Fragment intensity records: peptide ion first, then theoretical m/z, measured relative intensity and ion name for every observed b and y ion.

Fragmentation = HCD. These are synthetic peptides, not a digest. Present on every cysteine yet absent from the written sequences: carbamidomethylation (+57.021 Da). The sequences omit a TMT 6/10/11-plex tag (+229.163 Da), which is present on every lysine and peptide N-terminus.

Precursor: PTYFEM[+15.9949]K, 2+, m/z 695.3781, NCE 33
376.276[100][y1] 867.445[80][b5] 591.334[72][b3] 428.271[60][b2] 738.402[47][b4]
523.311[35][y2] 652.354[31][y3] 799.422[27][y4] 962.485[15][y5] 1014.480[15][b6]
1063.533[13][y6] 327.223[9][b1]

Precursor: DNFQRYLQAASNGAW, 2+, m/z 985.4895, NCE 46
345.197[100][b1] 459.240[89][b2] 205.097[75][y1] 606.308[67][b3] 647.841[44][b8^2]
734.367[44][b4] 276.134[32][y2] 583.811[15][b7^2] 683.359[14][b9^2] 890.468[8][b5]
718.878[7][b10^2] 819.415[5][b12^2] 1166.616[4][b7] 762.394[3][b11^2] 1294.674[3][b8]
1053.531[2][b6]

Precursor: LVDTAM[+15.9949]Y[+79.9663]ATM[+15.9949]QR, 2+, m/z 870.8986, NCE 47
343.254[100][b1] 557.350[82][b3] 175.119[66][y1] 442.323[33][b2] 729.434[32][b5]
658.397[31][b4] 303.178[27][y2] 450.213[15][y3] 876.470[3][b6]

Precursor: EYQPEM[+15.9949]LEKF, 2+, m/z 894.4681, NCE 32
650.335[100][b3] 359.213[40][b1] 522.276[38][b2] 1138.602[38][y7] 876.430[27][b5]
523.344[26][y2] 652.387[16][y3] 811.929[16][b9^2] 765.471[13][y4] 1429.724[9][y9]
1265.592[8][b8] 747.387[7][b4] 912.506[6][y5] 1266.660[6][y8] 1136.550[4][b7]
569.804[3][y7^2] 1023.465[3][b6] 521.278[2][y6^2]

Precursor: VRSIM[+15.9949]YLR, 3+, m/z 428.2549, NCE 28
329.239[100][b1] 175.119[38][y1] 451.266[37][y3] 498.281[33][b6^2] 554.823[25][b7^2]
243.174[22][b2^2] 416.749[22][b5^2] 598.302[22][y4] 286.690[13][b3^2] 288.203[9][y2]
299.655[6][y4^2] 343.232[3][b4^2] 356.197[3][y5^2] 798.418[3][y6] 711.386[2][y5]

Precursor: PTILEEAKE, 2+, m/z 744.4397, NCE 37
947.525[100][y6] 428.271[85][b2] 541.355[83][b3] 576.355[82][y3] 783.481[80][b5]
912.524[78][b6] 834.441[68][y5] 670.913[67][b8^2] 654.439[66][b4] 705.398[63][y4]
505.318[54][y2] 983.561[48][b7] 1060.609[31][y7] 1161.656[17][y8]

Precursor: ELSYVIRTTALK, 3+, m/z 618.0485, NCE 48
559.329[100][b3] 359.213[88][b1] 376.276[80][y1] 722.392[66][b4] 472.297[42][b2]
821.461[37][b5] 489.360[33][y2] 560.397[18][y3] 661.445[16][y4] 762.492[14][y5]
934.545[9][b6] 747.466[6][y11^2] 545.827[4][b7^2] 682.393[3][b10^2] 1292.741[3][b9]
459.800[2][y6^2] 516.342[2][y7^2] 647.408[2][y9^2] 690.924[2][y10^2]

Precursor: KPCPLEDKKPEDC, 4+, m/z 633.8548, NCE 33
294.218[100][b1^2] 617.847[55][y6^2] 649.863[39][b7^2] 973.492[37][y12^2] 844.950[31][y10^2]
587.428[28][b1] 422.759[27][b3^2] 520.171[13][y4] 649.330[13][y12^3] 179.048[12][y1]
671.749[11][b9^3] 675.360[10][y7^2] 592.349[9][b6^2] 527.828[8][b5^2] 739.882[5][y8^2]
924.965[4][y11^2] 294.075[3][y2] 877.429[3][y5] 342.744[2][b2^2] 552.663[2][b8^3]
563.636[2][y10^3] 796.424[2][y9^2] 1234.687[2][y6]

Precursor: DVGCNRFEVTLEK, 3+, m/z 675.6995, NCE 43
345.197[100][b1] 376.276[68][y1] 505.318[48][y2] 501.287[45][b3] 719.450[36][y4]
444.266[34][b2] 618.402[31][y3] 661.318[27][b4] 604.290[23][b8^2] 466.234[19][b6^2]
775.361[17][b5] 840.951[16][y12^2] 704.348[12][b10^2] 818.518[12][y5] 947.561[7][y6]
1094.630[6][y7] 760.890[5][b11^2] 825.411[5][b12^2] 1207.573[5][b8] 539.769[4][b7^2]
791.416[4][y11^2] 1524.804[4][y10] 653.824[3][b9^2] 625.869[2][y8^2] 1306.641[2][b9]

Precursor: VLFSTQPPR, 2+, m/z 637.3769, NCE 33
329.239[100][b1] 945.515[67][y8] 442.323[55][b2] 905.529[50][b6] 369.224[42][y3]
832.431[39][y7] 589.391[27][b3] 685.363[25][y6] 676.423[18][b4] 777.471[18][b5]
175.119[15][y1] 598.331[8][y5] 497.283[6][y4] 272.172[4][y2] 1099.635[3][b8]